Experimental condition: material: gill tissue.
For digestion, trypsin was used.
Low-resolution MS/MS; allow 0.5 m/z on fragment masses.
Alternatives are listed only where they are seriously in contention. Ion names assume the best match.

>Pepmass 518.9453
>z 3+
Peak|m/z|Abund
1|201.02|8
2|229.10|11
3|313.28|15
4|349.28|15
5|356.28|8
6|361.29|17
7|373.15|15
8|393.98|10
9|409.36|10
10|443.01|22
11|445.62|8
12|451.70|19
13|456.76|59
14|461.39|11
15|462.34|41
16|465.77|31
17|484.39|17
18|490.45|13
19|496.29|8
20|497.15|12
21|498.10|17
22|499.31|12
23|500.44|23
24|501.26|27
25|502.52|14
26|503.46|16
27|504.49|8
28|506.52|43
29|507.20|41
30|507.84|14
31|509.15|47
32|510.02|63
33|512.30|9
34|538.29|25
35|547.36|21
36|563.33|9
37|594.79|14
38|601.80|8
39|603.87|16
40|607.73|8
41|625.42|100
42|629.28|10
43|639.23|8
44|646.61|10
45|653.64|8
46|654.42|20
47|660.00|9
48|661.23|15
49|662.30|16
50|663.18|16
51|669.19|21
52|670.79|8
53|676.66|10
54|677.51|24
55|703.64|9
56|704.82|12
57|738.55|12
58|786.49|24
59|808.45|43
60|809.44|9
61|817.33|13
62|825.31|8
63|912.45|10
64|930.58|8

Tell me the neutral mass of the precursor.
Using (m/z − 1.00728) × 3, the mass is 1553.814 Da.

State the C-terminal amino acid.
That is lysine (K).

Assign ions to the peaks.
349.28: y3
356.28: b4
409.36: b8(2+)
456.76: b9-H2O(2+)
462.34: y4
465.77: b9(2+)
484.39: b5
547.36: b10(2+)
603.87: b11(2+)
625.42: y5
654.42: b12(2+)
704.82: b13(2+) or y13-H2O(2+)
738.55: y6
817.33: b8
930.58: b9

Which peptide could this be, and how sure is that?
KGGLQMDSLYITTK
Match confidence: 0.99

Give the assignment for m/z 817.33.
The signal at m/z 817.33 corresponds to b8, namely the first 8 residues (KGGLQMDS), charge 1+.

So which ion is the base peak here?
The annotation at m/z 625.42 is y5, which stands for the last 5 residues (YITTK), charge 1+.